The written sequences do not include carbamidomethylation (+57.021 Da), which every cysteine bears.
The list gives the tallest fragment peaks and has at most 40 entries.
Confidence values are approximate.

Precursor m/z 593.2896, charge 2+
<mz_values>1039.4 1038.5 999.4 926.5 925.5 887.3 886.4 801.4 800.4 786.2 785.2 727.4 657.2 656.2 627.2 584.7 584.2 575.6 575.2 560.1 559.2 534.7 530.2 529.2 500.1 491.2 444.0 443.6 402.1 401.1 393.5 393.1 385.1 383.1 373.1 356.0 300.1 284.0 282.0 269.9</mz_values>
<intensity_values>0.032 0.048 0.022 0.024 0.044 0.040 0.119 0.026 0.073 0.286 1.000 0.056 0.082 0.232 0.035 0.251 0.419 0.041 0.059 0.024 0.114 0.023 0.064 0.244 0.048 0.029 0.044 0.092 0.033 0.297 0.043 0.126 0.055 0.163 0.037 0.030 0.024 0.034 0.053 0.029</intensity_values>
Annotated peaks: 529.2 y5; 886.4 y8; 443.6 y8++; 300.1 b3; 657.2 b6; 785.2 b8; 383.1 y3-H2O; 1038.5 y10-H2O; 282.0 b3-H2O; 401.1 y3 or a4; 584.2 precursor-H2O++; 530.2 y5 isotope; 786.2 b8 isotope; 887.3 y8 isotope
Sequence: ELGEVEAGPER, 0.70
Observed mass: 1184.565 Da

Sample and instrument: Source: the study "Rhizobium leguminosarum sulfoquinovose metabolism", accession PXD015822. The sample was sourced from Rhizobium cf. leguminosarum. Experimental condition: material: whole cell lysate; treatment: sulfoquinovose. Peptides were produced with trypsin as the protease. The measurements used LTQ Orbitrap Elite as the mass spectrometer and CID for fragmentation. Fragment masses are of low resolution, good to about 0.5 m/z.